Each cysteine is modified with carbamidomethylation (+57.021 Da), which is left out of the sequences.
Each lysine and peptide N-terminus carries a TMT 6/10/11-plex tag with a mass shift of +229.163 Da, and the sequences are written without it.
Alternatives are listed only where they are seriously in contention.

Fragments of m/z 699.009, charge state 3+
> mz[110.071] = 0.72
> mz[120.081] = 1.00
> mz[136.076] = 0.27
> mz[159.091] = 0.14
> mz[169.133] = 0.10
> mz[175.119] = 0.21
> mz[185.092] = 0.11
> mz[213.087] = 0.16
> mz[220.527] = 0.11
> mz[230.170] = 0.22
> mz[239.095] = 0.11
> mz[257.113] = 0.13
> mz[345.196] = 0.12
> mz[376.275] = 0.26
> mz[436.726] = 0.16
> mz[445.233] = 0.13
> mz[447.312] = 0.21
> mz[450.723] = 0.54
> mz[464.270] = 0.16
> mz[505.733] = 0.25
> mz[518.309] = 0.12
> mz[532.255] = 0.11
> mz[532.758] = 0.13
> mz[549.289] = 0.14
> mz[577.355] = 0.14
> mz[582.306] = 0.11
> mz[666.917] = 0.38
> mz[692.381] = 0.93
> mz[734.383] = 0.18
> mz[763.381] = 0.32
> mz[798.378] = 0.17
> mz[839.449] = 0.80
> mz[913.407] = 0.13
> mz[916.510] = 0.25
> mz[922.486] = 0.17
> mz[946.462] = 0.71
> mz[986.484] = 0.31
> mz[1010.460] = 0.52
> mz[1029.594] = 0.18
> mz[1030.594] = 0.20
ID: AYIDFM(ox)VPDTDLM(ox)FR
Posterior probability: 0.99
Lower-ranked matches: none in contention
Calculated mass: 2094.0005 Da
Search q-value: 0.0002
Protein match: Outer membrane homotrimeric porin (DQK91_00960, A0A6P1ZL49)
Residues: 114-128
Species: Oceanidesulfovibrio marinus
Neutral mass: 2094.005 Da
Residues the ladder does not order: A1-Y2, T10-D11, L12-F14
Peak assignments:
120.081	immonium F
692.381	b4
839.449	b5
946.462	y8-CH4SO
1010.460	y8
986.484	b6
136.076	immonium Y
505.733	y8++
230.170	tag ion
175.119	y1
734.383	y6-CH4SO
798.378	y6
922.486	b6-CH4SO
213.087	internal-PD
464.270	b2
577.355	b3
913.407	y7
518.309	y4-CH4SO
582.306	y4
185.092	internal-PD-CO

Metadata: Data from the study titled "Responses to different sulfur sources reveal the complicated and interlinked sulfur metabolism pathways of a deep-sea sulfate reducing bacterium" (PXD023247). Source species: Oceanidesulfovibrio marinus. Experimental condition: run type: fraction series; strain: CS1; material: cells. Digestion was done with trypsin. MS/MS on Q Exactive Plus, fragmentation by HCD.